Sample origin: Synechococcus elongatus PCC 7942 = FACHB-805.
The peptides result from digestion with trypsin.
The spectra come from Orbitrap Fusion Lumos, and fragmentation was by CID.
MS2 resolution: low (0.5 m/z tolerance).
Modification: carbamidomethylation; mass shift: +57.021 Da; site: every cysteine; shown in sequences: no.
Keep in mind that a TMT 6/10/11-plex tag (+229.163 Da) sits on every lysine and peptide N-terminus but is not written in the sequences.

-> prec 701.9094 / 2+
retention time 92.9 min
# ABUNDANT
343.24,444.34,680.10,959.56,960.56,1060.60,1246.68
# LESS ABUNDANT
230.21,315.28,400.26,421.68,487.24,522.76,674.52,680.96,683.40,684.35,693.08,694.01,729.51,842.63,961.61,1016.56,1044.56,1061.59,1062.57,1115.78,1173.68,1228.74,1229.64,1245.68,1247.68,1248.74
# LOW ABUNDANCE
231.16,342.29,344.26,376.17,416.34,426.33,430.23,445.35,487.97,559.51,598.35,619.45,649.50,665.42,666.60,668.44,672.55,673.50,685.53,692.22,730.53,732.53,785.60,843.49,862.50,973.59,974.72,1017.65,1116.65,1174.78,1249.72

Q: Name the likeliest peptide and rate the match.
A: ITPGMLMAALR - secure

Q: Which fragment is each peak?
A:
- y4, 430.23
- y6, 674.52
- y8, 862.50
- y9, 959.56
- y10, 1060.60
- b1, 343.24
- b2, 444.34
- b4, 598.35
- b5, 729.51
- b6, 842.63
- b7, 973.59
- b8, 1044.56
- b9, 1115.78
- b10, 1228.74
- y3-NH3, 342.29
- b2-H2O, 426.33
- a1, 315.28
- a2, 416.34
- prec-H2O++, 693.08
- b2 isotope, 445.35
- b5 isotope, 730.53
- b6 isotope, 843.49
- y9 isotope, 960.56
- y10 isotope, 1061.59
- b9 isotope, 1116.65
- b10 isotope, 1229.64

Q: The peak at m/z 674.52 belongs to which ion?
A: The signal at m/z 674.52 is annotated y6: the last 6 residues (LMAALR), charge 1+.

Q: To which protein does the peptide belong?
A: Dihydroxy-acid dehydratase (ilvD, Q31QL1), residues 125 to 135.